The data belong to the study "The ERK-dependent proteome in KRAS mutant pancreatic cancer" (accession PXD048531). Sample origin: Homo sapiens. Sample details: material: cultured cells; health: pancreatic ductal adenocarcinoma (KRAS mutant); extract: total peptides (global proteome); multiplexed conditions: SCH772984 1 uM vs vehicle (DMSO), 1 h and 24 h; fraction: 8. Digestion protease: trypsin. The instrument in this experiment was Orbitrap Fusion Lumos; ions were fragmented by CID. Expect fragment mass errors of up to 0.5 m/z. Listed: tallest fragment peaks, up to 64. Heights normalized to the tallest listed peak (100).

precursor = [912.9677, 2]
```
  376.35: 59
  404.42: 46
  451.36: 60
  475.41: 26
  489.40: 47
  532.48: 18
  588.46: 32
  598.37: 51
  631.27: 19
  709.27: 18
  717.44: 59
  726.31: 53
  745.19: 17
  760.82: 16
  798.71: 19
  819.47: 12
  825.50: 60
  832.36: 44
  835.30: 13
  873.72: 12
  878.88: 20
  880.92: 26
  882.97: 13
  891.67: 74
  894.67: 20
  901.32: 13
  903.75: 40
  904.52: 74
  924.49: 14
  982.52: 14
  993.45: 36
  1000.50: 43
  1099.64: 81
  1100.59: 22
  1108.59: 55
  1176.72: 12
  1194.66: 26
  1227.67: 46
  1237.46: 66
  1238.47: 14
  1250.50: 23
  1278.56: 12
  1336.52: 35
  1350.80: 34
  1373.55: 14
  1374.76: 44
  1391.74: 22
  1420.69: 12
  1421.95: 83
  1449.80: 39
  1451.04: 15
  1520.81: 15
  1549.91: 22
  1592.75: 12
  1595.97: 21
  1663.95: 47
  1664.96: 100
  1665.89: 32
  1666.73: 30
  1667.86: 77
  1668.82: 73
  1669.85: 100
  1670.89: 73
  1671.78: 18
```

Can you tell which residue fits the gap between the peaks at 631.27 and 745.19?
The peaks are 113.92 apart, matching asparagine (N) with residue mass 114.04.

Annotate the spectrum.
y5 at 631.27, y6 at 745.19, y7 at 832.36, y9 at 1108.59, y10 at 1237.46, y11 at 1336.52, y12 at 1449.80, b1 at 376.35, b2 at 489.40, b3 at 588.46, b4 at 717.44, b6 at 993.45, b8 at 1194.66, b10 at 1420.69, b11 at 1549.91, b8-18 at 1176.72, parent-18^2+ at 903.75, y10 M+1 at 1238.47

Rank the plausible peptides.
[TMTpro]-ALVEFESNPEETR
Probability correct: 0.99
Alternative assignments: n/a

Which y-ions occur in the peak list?
y5, y6, y7, y9, y10, y11 and y12.

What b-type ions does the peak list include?
b1, b2, b3, b4, b6, b8, b10 and b11.